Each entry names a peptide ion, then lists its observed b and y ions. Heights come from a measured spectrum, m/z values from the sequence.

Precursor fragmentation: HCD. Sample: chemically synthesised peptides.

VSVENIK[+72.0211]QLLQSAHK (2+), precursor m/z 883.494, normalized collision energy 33
mz:147.113 h:28.0 label:y1
mz:187.108 h:53.3 label:b2
mz:284.172 h:27.4 label:y2
mz:286.176 h:9.1 label:b3
mz:355.209 h:7.7 label:y3
mz:442.241 h:32.8 label:y4
mz:529.262 h:17.8 label:b5
mz:570.299 h:23.9 label:y5
mz:683.383 h:35.0 label:y6
mz:796.468 h:36.3 label:y7
mz:924.526 h:44.3 label:y8
mz:1124.642 h:100.0 label:y9
mz:1237.726 h:22.4 label:y10
mz:1351.769 h:32.5 label:y11
mz:1480.812 h:14.3 label:y12

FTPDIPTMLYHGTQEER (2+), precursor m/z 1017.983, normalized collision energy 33
mz:175.119 h:9.6 label:y1
mz:249.123 h:10.8 label:b2
mz:304.162 h:4.6 label:y2
mz:574.287 h:3.4 label:b5
mz:632.293 h:3.0 label:y10++
mz:719.332 h:14.6 label:y6
mz:731.343 h:33.7 label:y12++
mz:787.885 h:11.9 label:y13++
mz:856.391 h:21.6 label:y7
mz:893.925 h:17.2 label:y15++
mz:1019.454 h:19.9 label:y8
mz:1132.538 h:15.0 label:y9
mz:1263.579 h:5.1 label:y10
mz:1364.626 h:12.5 label:y11
mz:1461.679 h:100.0 label:y12
mz:1574.763 h:6.3 label:y13
mz:1786.843 h:6.4 label:y15

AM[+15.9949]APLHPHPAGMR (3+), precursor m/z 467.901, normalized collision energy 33
mz:175.119 h:9.2 label:y1
mz:219.080 h:25.5 label:b2
mz:266.139 h:4.9 label:y5++
mz:290.117 h:5.2 label:b3
mz:306.159 h:4.6 label:y2
mz:334.668 h:5.0 label:y6++
mz:363.181 h:3.6 label:y3
mz:383.195 h:10.0 label:y7++
mz:434.218 h:15.0 label:y4
mz:451.724 h:8.4 label:y8++
mz:508.266 h:2.3 label:y9++
mz:531.271 h:57.6 label:y5
mz:556.793 h:14.4 label:y10++
mz:592.311 h:12.1 label:y11++
mz:668.330 h:13.8 label:y6
mz:765.382 h:100.0 label:y7
mz:902.441 h:7.6 label:y8
mz:1015.525 h:4.3 label:y9

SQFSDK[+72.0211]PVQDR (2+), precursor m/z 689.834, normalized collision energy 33
mz:175.119 h:39.0 label:y1
mz:216.098 h:81.2 label:b2
mz:290.146 h:7.6 label:y2
mz:307.666 h:1.2 label:y5++
mz:363.166 h:10.6 label:b3
mz:407.725 h:5.1 label:y6++
mz:418.204 h:10.9 label:y3
mz:450.198 h:1.7 label:b4
mz:517.273 h:5.0 label:y4
mz:565.225 h:1.6 label:b5
mz:614.326 h:100.0 label:y5
mz:814.442 h:55.9 label:y6
mz:929.469 h:27.8 label:y7
mz:1016.501 h:74.0 label:y8
mz:1163.569 h:82.2 label:y9

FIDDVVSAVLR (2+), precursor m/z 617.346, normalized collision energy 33
mz:175.119 h:33.7 label:y1
mz:261.160 h:32.2 label:b2
mz:288.203 h:3.0 label:y2
mz:376.187 h:4.2 label:b3
mz:387.271 h:8.1 label:y3
mz:458.309 h:3.7 label:y4
mz:491.214 h:9.3 label:b4
mz:545.341 h:26.1 label:y5
mz:644.409 h:39.9 label:y6
mz:743.477 h:16.3 label:y7
mz:858.504 h:16.6 label:y8
mz:973.531 h:100.0 label:y9

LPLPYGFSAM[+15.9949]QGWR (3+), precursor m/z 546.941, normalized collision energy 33
mz:175.119 h:14.6 label:y1
mz:211.144 h:9.2 label:b2
mz:324.228 h:3.1 label:b3
mz:347.160 h:1.3 label:y5++
mz:361.198 h:2.7 label:y2
mz:418.220 h:9.0 label:y3
mz:421.281 h:0.8 label:b4
mz:546.278 h:100.0 label:y4
mz:584.344 h:0.8 label:b5
mz:641.366 h:5.6 label:b6
mz:693.314 h:4.9 label:y5
mz:764.351 h:2.2 label:y6
mz:788.434 h:1.6 label:b7
mz:851.383 h:1.7 label:y7
mz:875.466 h:2.1 label:b8
mz:946.503 h:2.8 label:b9
mz:1055.473 h:1.0 label:y9

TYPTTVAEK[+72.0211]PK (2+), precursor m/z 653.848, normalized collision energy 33
mz:147.113 h:47.4 label:y1
mz:244.166 h:37.2 label:y2
mz:265.118 h:17.9 label:b2
mz:444.282 h:30.1 label:y3
mz:521.793 h:53.5 label:y9++
mz:573.324 h:19.2 label:y4
mz:603.324 h:3.6 label:y10++
mz:644.361 h:82.5 label:y5
mz:743.430 h:40.6 label:y6
mz:844.477 h:100.0 label:y7
mz:945.525 h:60.0 label:y8
mz:1042.578 h:93.0 label:y9

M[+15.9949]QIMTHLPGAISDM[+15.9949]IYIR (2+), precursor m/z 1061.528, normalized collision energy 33
mz:175.119 h:69.0 label:y1
mz:276.101 h:35.1 label:b2
mz:288.203 h:10.5 label:y2
mz:389.185 h:43.2 label:b3
mz:549.287 h:13.0 label:y9++
mz:621.273 h:12.3 label:b5
mz:711.386 h:24.5 label:y5
mz:758.332 h:42.7 label:b6
mz:871.416 h:26.3 label:b7
mz:913.445 h:18.3 label:y7
mz:1209.612 h:39.6 label:b11
mz:1251.640 h:100.0 label:y11
mz:1364.724 h:15.2 label:y12

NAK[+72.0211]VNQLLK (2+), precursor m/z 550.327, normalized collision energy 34
mz:147.113 h:30.8 label:y1
mz:186.087 h:21.5 label:b2
mz:260.197 h:22.7 label:y2
mz:300.161 h:4.0 label:b5++
mz:373.281 h:15.5 label:y3
mz:386.203 h:54.8 label:b3
mz:457.787 h:9.5 label:y7++
mz:485.272 h:3.3 label:b4
mz:493.306 h:2.5 label:y8++
mz:501.340 h:6.7 label:y4
mz:615.382 h:54.1 label:y5
mz:714.451 h:100.0 label:y6
mz:840.457 h:2.0 label:b7
mz:914.567 h:53.1 label:y7
mz:985.604 h:6.9 label:y8

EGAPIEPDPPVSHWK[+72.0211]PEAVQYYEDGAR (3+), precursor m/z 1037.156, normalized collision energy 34
mz:175.119 h:20.7 label:y1
mz:187.071 h:8.6 label:b2
mz:258.108 h:6.0 label:b3
mz:303.178 h:45.0 label:y3
mz:355.161 h:5.8 label:b4
mz:418.204 h:7.2 label:y4
mz:468.245 h:5.1 label:b5
mz:501.220 h:12.5 label:y8++
mz:547.247 h:5.7 label:y5
mz:597.288 h:5.8 label:b6
mz:710.310 h:8.6 label:y6
mz:873.374 h:11.2 label:y7
mz:960.947 h:3.8 label:y15++
mz:1001.432 h:14.4 label:y8
mz:1004.463 h:5.5 label:y16++
mz:1100.501 h:9.9 label:y9
mz:1102.524 h:6.7 label:y18++
mz:1102.542 h:6.7 label:b11
mz:1151.050 h:100.0 label:y19++
mz:1171.538 h:13.0 label:y10
mz:1257.090 h:5.4 label:y21++
mz:1300.580 h:2.9 label:y11
mz:1397.633 h:85.8 label:y12
mz:1597.749 h:24.7 label:y13
mz:1783.829 h:17.9 label:y14
mz:1920.887 h:3.5 label:y15

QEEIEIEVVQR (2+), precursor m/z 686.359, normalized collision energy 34
mz:175.119 h:37.7 label:y1
mz:258.108 h:18.0 label:b2
mz:303.178 h:12.8 label:y2
mz:387.151 h:18.3 label:b3
mz:402.246 h:20.7 label:y3
mz:501.314 h:33.7 label:y4
mz:630.357 h:61.6 label:y5
mz:743.441 h:69.2 label:y6
mz:872.484 h:100.0 label:y7
mz:985.568 h:47.9 label:y8
mz:1114.610 h:66.8 label:y9
mz:1243.653 h:9.9 label:y10